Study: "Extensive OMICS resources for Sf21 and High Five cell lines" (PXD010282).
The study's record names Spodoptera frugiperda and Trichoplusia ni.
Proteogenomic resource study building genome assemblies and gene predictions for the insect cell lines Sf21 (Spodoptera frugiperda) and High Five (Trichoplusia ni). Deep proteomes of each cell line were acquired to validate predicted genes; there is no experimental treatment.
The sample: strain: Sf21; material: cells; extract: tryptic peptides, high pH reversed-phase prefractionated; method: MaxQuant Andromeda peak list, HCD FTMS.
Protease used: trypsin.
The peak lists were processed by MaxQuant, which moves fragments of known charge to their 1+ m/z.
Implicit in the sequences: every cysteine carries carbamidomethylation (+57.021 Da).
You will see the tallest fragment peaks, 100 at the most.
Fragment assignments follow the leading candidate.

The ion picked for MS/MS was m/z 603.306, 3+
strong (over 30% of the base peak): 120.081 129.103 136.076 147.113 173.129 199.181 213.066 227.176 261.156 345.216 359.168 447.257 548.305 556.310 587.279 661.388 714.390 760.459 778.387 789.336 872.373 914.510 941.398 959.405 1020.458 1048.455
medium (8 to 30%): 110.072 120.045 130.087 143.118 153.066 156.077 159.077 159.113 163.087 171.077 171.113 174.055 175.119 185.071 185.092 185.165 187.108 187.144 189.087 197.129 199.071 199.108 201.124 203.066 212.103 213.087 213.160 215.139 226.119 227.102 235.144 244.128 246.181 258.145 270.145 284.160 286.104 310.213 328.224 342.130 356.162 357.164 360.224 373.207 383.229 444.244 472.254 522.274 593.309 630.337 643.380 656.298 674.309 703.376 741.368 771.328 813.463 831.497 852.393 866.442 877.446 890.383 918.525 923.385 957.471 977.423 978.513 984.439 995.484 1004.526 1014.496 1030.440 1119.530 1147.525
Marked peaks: 147.113 (y1 +K) | 261.156 (y2 +N) | 360.224 (y3 +V) | 447.257 (y4 +S) | 548.305 (y5 +T) | 661.388 (y6 +L) | 760.459 (y7 +V) | 831.497 (y8 +A) | 918.525 (y9 +S) | 359.168 (b3 +RSD) | 472.254 (b4 +L) | 587.279 (b5 +D) | 674.309 (b6 +S) | 789.336 (b7 +D) | 890.383 (b8 +T) | 977.423 (b9 +S) | 1048.455 (b10 +A) | 1147.525 (b11 +V) | 129.103 (y1-18) | 130.087 (y1-17) | 244.128 (y2-17) | 643.380 (y6-18) | 656.298 (b6-18) | 771.328 (b7-18) | 872.373 (b8-18) | 959.405 (b9-18) | 1030.440 (b10-18) | 1020.458 (a10) | 1119.530 (a11) | 258.145 (SAV internal)
Peptide call: RSDLDSDTSAVLTSVNK - 99%
Modifications: none
Molecular formula: C73H126N22O31
Calculated mass: 1806.8959 Da
Share of listed intensity explained: 45%
Backbone bonds with an ion: 14 of 16
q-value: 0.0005
Precursor neutral mass: 1806.896 Da
Order not fixed by the main ion series: R1-D3